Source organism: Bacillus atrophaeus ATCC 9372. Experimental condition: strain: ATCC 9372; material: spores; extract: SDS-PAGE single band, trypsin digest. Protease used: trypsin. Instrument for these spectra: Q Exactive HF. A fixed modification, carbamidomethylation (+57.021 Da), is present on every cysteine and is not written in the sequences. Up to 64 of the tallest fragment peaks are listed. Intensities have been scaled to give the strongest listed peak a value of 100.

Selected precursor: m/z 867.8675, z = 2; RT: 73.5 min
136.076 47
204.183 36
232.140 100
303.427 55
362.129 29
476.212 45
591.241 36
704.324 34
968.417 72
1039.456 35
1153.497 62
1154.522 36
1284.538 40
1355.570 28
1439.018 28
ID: YSEAMNATYLDEN[Deamidated]GR
How sure: 98%
Calculated mass: 1733.7203 Da
Matched intensity: 77%
Observed mass: 1733.720 Da
Residues whose order the peaks leave open: Y1-E3, T8-Y9, E12-N13, G14-R15
Explained peaks:
  136.076 Y immonium
  232.140 y2
  362.129 b3-H2O
  476.212 y4
  591.241 y5
  704.324 y6
  968.417 y8
  1039.456 y9
  1153.497 y10
  1284.538 y11
  1355.570 y12